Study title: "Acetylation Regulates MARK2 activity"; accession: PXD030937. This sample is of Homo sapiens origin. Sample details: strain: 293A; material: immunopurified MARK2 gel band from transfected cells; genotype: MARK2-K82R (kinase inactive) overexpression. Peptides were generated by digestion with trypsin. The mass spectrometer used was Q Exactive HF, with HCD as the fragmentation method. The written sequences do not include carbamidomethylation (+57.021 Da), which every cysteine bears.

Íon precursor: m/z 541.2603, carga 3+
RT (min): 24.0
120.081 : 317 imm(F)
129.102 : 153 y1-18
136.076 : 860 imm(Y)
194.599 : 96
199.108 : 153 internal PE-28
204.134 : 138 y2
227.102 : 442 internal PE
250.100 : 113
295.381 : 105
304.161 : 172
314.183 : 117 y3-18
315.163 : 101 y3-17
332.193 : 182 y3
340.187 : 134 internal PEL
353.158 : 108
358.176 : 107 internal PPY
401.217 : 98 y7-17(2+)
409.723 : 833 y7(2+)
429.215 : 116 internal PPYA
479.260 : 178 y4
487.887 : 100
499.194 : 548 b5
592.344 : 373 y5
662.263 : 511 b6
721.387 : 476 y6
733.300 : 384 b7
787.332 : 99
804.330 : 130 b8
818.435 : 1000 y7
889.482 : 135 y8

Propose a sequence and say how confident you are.
CGSPPYAAPELFQGK (confidence 0.99)